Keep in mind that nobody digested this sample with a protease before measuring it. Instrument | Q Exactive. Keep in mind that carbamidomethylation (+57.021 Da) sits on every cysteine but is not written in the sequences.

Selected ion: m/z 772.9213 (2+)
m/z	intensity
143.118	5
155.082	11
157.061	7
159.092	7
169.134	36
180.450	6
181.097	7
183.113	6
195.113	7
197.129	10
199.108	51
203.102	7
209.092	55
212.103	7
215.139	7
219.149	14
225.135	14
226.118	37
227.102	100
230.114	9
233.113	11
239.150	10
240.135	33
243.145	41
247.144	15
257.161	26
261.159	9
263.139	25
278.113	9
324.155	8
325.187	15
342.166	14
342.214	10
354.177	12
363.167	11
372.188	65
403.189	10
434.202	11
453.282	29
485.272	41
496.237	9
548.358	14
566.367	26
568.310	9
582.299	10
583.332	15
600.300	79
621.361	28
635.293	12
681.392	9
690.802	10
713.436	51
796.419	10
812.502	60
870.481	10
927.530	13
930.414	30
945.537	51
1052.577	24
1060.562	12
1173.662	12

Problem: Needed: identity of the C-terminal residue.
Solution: Residue: aspartate (D).

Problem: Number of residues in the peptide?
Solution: Length: 13 residues.

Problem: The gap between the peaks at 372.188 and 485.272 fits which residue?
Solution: The gap is 113.084, which matches leucine or isoleucine (L/I), residue mass 113.084.

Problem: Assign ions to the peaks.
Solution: 600.300 = b5 | 372.188 = b3 | 945.537 = y8 | 713.436 = internal-PVQKLF | 485.272 = b4 | 243.145 = b2 | 226.118 = b2-NH3 | 453.282 = internal-PVQK | 621.361 = y5 | 566.367 = internal-PVQKL | 1052.577 = b9 | 325.187 = internal-PVQ | 583.332 = b10^2 | 225.135 = b2-H2O | 927.530 = y8-H2O | 1060.562 = y9 | 1173.662 = y10 | 354.177 = b3-H2O | 233.113 = y2 | 796.419 = b7

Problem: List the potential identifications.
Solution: NKELDPVQKLFVD - near certain

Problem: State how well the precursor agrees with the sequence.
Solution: The calculated m/z equals 772.9196; accordingly, the error equals +2.2 ppm.

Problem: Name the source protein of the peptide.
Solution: ATP synthase peripheral stalk subunit F6, mitochondrial (Atp5pf, P97450, Mus musculus), residues 33 to 45 (not unique: other genes encoding it, 1).